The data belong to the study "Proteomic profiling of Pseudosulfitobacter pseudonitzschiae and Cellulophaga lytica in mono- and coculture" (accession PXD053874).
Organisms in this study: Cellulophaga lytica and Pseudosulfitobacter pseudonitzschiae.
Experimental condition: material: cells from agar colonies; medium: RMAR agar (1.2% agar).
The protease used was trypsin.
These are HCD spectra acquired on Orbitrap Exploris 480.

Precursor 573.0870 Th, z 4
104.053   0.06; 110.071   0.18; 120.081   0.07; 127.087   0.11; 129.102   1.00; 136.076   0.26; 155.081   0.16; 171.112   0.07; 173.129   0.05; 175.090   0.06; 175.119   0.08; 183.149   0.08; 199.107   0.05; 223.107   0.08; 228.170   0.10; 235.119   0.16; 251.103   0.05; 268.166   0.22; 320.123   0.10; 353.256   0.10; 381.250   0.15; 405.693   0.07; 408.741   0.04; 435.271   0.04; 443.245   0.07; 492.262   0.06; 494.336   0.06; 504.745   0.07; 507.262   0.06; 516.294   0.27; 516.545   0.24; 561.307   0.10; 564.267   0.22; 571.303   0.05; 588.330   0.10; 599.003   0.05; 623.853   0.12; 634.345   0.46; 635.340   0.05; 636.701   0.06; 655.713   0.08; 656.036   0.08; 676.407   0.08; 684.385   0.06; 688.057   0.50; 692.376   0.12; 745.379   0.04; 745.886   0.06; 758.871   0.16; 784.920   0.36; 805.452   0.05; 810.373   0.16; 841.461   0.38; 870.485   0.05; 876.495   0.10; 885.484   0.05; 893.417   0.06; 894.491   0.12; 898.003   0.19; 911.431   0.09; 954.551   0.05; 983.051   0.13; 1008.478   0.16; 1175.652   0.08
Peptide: KVPGLIIGQHAGGGKAEQIFLR
Confidence: 0.99
PTMs: none
Molecular formula: C104H173N31O27
Calculated mass: 2288.3117 Da
Protein match: TonB-dependent receptor (Celly_3126, F0RDY8)
Position in protein: 135-156
Observed mass: 2288.319 Da
Order taken from the database: K1-V2, G8-Q9, G12-K15, Q18-I19, F20-L21
Peak identities: 110.071: immonium H, 120.081: immonium F, 175.119: y1, 228.170: b2, 268.166: int. PGL, 381.250: b8-NH3²⁺, 435.271: y3, 494.336: int. PGLII, 516.294: y20⁴⁺, 516.545: y20⁴⁺ isotope, 561.307: y16³⁺, 588.330: y11²⁺, 599.003: y17³⁺, 623.853: y12²⁺, 636.701: y18³⁺, 655.713: y19³⁺, 676.407: y5, 688.057: y20³⁺, 692.376: y13²⁺, 784.920: y15²⁺, 805.452: y6, 841.461: y16²⁺, 876.495: y7, 898.003: y17²⁺, 954.551: y18²⁺, 983.051: y19²⁺, 1175.652: y11